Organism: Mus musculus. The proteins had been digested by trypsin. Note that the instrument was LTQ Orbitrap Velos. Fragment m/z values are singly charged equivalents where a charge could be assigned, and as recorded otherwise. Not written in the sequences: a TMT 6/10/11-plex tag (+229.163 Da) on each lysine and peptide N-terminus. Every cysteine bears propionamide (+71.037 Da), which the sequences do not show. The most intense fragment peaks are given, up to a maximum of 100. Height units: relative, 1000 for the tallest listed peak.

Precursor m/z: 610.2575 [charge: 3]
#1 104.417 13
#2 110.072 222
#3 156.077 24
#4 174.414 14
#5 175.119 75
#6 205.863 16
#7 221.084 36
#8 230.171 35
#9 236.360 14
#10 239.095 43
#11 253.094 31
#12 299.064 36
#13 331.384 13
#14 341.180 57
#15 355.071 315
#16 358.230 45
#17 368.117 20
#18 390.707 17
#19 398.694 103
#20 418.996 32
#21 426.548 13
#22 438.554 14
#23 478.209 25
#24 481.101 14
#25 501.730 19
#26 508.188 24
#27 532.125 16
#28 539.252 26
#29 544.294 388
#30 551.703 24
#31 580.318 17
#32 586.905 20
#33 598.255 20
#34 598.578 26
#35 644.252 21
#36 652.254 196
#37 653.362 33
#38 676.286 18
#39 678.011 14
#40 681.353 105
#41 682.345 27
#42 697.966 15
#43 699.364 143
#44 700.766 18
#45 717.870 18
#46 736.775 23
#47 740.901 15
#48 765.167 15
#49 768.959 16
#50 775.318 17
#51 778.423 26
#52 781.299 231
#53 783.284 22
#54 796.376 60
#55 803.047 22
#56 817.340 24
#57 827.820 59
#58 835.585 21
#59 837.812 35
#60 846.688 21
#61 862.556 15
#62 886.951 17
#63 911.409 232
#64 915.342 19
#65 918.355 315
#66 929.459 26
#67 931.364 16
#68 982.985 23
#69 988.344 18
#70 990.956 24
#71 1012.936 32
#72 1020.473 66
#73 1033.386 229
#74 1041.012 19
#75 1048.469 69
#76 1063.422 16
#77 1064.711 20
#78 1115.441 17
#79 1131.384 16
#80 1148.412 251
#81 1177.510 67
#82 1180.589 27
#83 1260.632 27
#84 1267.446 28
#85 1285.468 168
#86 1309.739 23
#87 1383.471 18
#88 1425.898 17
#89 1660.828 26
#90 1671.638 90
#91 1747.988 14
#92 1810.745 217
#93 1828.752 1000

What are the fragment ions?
[(175.119, "y1"), (478.209, "y3"), (652.254, "y4"), (781.299, "y5"), (918.355, "y6"), (1033.386, "y7"), (1148.412, "y8"), (1285.468, "y9"), (358.230, "b1"), (544.294, "b3"), (681.353, "b4"), (341.180, "b4(2+)"), (796.376, "b5"), (398.694, "b5(2+)"), (911.409, "b6"), (1048.469, "b7"), (1177.510, "b8"), (676.286, "b9(2+)"), (827.820, "b11(2+)"), (508.188, "y7-H2O(2+)"), (1131.384, "y8-NH3"), (1383.471, "y10-NH3"), (653.362, "a4"), (1020.473, "a7"), (1828.752, "p"), (253.094, "int(DH)"), (110.072, "imm H"), (230.171, "whole tag")]

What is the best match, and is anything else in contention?
  QADHDDHECCER | 0.99

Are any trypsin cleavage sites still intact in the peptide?
Missed sites: 0.

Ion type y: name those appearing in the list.
y1, y3, y4, y5, y6, y7, y8 and y9.